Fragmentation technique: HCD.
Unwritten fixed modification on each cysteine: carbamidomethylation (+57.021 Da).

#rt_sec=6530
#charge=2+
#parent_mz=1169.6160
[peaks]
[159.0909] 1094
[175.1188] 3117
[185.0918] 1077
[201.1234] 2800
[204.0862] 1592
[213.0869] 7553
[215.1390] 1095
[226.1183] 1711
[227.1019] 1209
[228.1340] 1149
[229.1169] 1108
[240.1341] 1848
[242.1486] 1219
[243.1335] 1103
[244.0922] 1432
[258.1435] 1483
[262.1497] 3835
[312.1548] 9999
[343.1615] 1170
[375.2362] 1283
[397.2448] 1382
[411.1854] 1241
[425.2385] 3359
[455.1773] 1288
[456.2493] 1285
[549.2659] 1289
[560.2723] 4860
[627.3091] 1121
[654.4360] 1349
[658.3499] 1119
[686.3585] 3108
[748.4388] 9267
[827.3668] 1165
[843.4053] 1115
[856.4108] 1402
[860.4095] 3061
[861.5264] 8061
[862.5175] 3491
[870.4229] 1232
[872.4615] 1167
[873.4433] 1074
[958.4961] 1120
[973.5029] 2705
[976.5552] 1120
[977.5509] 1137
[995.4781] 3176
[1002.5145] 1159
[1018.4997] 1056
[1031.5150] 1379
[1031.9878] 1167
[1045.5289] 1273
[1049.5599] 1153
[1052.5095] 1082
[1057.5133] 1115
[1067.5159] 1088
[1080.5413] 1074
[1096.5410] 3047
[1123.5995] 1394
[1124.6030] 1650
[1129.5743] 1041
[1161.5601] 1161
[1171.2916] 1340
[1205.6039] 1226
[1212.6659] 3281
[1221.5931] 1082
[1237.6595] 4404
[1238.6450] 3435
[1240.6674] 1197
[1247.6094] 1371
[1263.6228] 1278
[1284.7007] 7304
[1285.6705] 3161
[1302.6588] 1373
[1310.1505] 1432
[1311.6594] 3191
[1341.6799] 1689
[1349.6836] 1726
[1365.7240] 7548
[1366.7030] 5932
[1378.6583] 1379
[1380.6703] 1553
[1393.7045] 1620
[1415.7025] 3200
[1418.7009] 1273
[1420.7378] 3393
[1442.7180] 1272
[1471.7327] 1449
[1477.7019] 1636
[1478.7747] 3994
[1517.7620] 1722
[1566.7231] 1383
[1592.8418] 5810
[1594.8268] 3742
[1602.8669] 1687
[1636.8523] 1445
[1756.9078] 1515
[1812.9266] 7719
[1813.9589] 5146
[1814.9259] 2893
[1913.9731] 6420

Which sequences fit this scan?
PDVITGYNIQNFDLPYLISR [90%]

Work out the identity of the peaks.
y1 = 175.1188 | a2 = 185.0918 | b2 = 213.0869 | y2 = 262.1497 | b3 = 312.1548 | y3 = 375.2362 | a4 = 397.2448 | b4 = 425.2385 | y6 = 748.4388 | b8 = 860.4095 | y7 = 861.5264 | b9 = 973.5029 | y8 = 976.5552 | y8 iso1 = 977.5509 | y9 = 1123.5995 | y9 iso1 = 1124.6030 | y10 = 1237.6595 | y11 = 1365.7240 | b13 = 1477.7019 | y12 = 1478.7747 | y13 = 1592.8418 | y15 = 1812.9266 | y16 = 1913.9731

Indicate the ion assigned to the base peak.
m/z 312.1548: b3, the first 3 residues (PDV), charge 1+.